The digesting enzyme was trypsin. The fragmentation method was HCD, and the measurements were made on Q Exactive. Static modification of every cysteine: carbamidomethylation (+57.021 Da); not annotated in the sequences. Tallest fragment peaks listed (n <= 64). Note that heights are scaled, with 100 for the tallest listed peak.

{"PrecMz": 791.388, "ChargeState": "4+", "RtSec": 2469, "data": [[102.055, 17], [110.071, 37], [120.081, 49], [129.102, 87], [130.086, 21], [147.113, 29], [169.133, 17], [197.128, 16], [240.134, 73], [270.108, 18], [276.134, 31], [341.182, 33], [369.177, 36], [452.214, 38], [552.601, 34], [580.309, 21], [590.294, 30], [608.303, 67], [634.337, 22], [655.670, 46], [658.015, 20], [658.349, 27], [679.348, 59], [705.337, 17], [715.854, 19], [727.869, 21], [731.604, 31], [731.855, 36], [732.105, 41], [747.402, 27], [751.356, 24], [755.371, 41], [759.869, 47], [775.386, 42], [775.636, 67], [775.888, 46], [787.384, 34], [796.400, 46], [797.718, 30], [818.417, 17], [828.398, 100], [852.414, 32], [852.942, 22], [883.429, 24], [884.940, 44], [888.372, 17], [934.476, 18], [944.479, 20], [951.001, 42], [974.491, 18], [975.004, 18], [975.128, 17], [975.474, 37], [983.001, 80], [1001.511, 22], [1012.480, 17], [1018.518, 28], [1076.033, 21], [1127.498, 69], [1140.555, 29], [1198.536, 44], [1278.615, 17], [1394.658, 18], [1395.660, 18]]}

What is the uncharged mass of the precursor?
The value is 3161.523 Da, the product of (m/z − 1.00728) and 4.

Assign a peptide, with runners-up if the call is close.
[Gln->pyro-Glu]-QKPDGVFQEDAPVIHQEM[Oxidation]IGGLRNNNEK
Match probability: 99%
Next best: none

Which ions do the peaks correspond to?
102.055 E immonium | 110.071 H immonium | 120.081 F immonium | 129.102 y1-H2O | 130.086 y1-NH3 | 147.113 y1 | 169.133 int(PV-CO) | 197.128 int(PV) | 240.134 b2 | 270.108 int(PDG) | 276.134 int(FQ) | 341.182 int(KPD) | 369.177 int(PDGV) | 452.214 b4 | 552.601 y14+++ | 580.309 a6 | 590.294 y15+++ | 608.303 b6 | 655.670 y17+++ | 679.348 y18+++ | 727.869 y13-CH4SO++ | 731.604 y26++++ | 731.855 y26++++ 13C | 732.105 y26++++ 13C2 | 751.356 y13-NH3++ | 755.371 b7 | 759.869 y13++ | 775.386 precursor-CH4SO++++ | 775.636 precursor-CH4SO++++ 13C | 775.888 precursor-CH4SO++++ 13C2 | 796.400 y14-CH4SO++ | 828.398 y14++ | 852.414 y22+++ | 852.942 y15-CH4SO++ | 883.429 b8 | 884.940 y15++ | 934.476 y16++ | 951.001 y17-CH4SO++ | 974.491 y17-NH3++ | 975.128 y26+++ | 983.001 y17++ | 1001.511 y9 | 1012.480 b9 | 1018.518 y18++ | 1076.033 y19++ | 1127.498 b10 | 1140.555 y20++ | 1198.536 b11 | 1394.658 b13 | 1395.660 b13 13C